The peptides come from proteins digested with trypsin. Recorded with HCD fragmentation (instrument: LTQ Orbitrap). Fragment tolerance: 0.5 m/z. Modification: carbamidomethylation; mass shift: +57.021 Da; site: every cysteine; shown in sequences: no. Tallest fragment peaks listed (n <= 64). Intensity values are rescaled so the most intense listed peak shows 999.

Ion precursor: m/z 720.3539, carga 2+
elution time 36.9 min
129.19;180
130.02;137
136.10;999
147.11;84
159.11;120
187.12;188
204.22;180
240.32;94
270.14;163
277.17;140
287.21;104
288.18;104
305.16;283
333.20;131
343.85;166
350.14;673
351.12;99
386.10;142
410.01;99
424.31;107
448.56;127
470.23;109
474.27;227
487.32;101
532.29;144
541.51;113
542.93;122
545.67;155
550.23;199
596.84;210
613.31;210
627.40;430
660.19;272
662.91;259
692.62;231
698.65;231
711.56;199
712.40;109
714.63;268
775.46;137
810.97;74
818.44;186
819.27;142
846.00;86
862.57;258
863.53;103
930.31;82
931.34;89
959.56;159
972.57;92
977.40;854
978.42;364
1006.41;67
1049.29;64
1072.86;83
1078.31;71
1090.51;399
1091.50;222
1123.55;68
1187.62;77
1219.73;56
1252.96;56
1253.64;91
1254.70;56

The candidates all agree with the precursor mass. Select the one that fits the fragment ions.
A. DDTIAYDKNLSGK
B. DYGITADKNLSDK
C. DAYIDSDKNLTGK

The answer is C, DAYIDSDKNLTGK. The number of matched b and y ions is 3 for A, 7 for B and 15 for C.

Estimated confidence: almost certain, 99%
Identified fragments:
ion	m/z
y1-H2O	129.19
Imm-Y	136.10
y1	147.11
a2	159.11
b2	187.12
y2	204.22
y3-H2O	287.21
y3	305.16
b3	350.14
b3 M+1	351.12
y5	532.29
a5	550.23
y11++	627.40
y6	660.19
y12++	662.91
prec-H2O++	711.56
y7	775.46
y8	862.57
y8 M+1	863.53
y9-H2O	959.56
y9	977.40
y9 M+1	978.42
y10	1090.51
y10 M+1	1091.50
b11-NH3	1219.73
y11	1253.64
y11 M+1	1254.70